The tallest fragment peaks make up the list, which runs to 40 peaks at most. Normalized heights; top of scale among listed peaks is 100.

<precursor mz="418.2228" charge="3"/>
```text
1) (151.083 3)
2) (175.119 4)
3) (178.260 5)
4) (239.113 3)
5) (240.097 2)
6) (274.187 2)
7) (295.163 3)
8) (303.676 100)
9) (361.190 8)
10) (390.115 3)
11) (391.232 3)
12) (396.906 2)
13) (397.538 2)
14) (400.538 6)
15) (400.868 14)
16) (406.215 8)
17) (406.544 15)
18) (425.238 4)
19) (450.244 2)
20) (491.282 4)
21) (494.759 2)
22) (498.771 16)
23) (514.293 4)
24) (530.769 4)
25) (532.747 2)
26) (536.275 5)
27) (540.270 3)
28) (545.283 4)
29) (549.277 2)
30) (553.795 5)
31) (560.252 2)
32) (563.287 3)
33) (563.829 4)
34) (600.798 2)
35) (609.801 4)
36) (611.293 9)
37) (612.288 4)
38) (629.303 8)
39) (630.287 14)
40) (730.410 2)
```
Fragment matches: y1 +R 175.12; y4(2+) +FQR 303.68; y5(2+) +D 361.19; y6(2+) +K 425.24; y7(2+) +F 498.77; y4-NH3(2+) 295.16; y8-H2O(2+) 553.80; b2-H2O 239.11; b2-NH3 240.10; b5-H2O 629.30; b5-NH3 630.29; b8-H2O(2+) 530.77
ID: QQFKDFQRR - very high
Mods: none; Theoretical neutral mass: 1251.6473 Da; Bond coverage: 5 of 8; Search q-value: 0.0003; Measured neutral mass: 1251.647 Da; Order not fixed by the main ion series: F6-R8

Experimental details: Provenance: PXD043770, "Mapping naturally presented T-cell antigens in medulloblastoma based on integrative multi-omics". The sample derives from Homo sapiens. Conditions of this sample: material: brain tumor tissue; clinical group: medulloblastoma; extract: HLA class I immunoprecipitation (W6/32). Digestion: none; peptides measured without protease treatment. Instrument = Orbitrap Fusion Lumos; fragmentation = CID.